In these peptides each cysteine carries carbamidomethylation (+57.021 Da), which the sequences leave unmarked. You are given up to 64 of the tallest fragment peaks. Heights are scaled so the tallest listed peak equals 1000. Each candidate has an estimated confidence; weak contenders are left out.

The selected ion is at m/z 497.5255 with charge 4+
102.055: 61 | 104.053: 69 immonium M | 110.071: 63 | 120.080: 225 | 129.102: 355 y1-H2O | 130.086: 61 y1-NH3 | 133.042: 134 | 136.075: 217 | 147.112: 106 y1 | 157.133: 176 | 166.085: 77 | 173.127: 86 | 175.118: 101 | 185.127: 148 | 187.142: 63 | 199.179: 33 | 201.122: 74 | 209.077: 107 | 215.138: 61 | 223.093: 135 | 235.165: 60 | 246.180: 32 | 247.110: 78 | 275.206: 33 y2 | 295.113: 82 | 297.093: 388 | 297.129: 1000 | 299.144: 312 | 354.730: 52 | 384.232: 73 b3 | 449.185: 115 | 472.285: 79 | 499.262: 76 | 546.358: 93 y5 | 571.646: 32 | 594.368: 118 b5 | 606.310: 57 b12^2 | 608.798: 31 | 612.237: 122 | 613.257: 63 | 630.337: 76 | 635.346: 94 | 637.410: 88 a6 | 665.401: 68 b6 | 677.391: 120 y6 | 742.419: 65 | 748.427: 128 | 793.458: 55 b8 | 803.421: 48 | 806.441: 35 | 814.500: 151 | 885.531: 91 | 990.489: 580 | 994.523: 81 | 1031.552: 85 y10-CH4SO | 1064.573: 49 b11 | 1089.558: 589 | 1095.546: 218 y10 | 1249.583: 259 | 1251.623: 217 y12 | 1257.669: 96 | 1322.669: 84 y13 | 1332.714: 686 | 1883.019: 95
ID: LNRLPAAGVGDM[Oxidation]VMATVKK (98%)
Elemental formula: C85H151N25O25S2; Theoretical neutral mass: 1986.0754 Da; Cleavages seen: 12 of 18; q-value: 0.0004; Organism: Homo sapiens

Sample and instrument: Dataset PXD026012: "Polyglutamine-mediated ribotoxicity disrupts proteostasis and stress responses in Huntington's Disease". Species in the dataset: Homo sapiens and Mus musculus. Proteins were digested with trypsin. These are deconvoluted peaks, so an ion of higher charge, the precursor included, can appear at its 1+ m/z.